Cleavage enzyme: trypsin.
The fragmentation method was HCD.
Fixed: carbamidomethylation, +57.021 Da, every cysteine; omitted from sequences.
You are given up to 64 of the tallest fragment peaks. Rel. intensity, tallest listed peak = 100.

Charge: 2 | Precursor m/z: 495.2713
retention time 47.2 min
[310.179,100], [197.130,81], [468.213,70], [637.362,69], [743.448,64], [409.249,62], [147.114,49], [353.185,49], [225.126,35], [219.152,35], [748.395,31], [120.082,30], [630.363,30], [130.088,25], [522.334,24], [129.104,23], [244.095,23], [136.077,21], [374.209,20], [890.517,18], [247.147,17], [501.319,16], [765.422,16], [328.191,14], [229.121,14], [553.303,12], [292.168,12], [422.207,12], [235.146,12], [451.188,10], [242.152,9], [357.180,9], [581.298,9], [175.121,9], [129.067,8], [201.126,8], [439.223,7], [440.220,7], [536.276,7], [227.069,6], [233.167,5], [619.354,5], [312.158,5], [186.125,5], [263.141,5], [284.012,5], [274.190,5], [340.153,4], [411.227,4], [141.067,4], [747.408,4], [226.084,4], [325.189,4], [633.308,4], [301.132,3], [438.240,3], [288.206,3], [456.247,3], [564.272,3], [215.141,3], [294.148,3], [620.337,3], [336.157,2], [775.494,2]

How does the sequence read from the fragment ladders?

From precursor m/z 495.2713 and charge 2+, the neutral mass comes to 988.528 Da.

The y ions, taken from the C-terminus, build up from water plus a proton (19.018):
y1 147.114: +128.096 = K
y2 310.179: +163.065 = Y
y3 409.249: +99.070 = V
y4 522.334: +113.085 = L/I
y5 637.362: +115.028 = D
y6 765.422: +128.060 = Q
From the end of the y ladder to the whole peptide (MH+): 224.11 = a gap, not read here

b ions read from the N-terminal end; the starting point is a proton (1.007):
b? 225.126: +224.119 = a gap, not read here
b? 353.185: +128.059 = Q
b? 468.213: +115.028 = D
b? 581.298: +113.085 = L/I
Last b ion to MH+ minus water: 390.23 = a gap, not read here

Sequence with mass gaps: {224.119}QDLVYK. L is written for L/I.

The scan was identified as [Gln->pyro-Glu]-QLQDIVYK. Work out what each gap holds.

224.119 Da is [Gln->pyro-Glu]-QL, whose residues add up to 224.116.
Total: 988.523 Da calculated, 988.528 Da from the precursor.

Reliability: 99%
Peak annotations: 147.114 y1; 310.179 y2; 409.249 y3; 522.334 y4; 637.362 y5; 765.422 y6; 225.126 b2; 353.185 b3; 468.213 b4; 581.298 b5; 129.104 y1-18; 130.088 y1-17; 292.168 y2-18; 619.354 y5-18; 620.337 y5-17; 747.408 y6-18; 748.395 y6-17; 374.209 y6-18(2+); 336.157 b3-17; 451.188 b4-17; 564.272 b5-17; 197.130 a2; 325.189 a3; 440.220 a4; 553.303 a5; 201.126 int. DI-28; 229.121 int. DI; 235.146 int. VY-28; 242.152 int. LQ; 244.095 int. QD; 263.141 int. VY; 328.191 int. DIV; 357.180 int. LQD; 456.247 int. QDIV; 136.077 immonium Y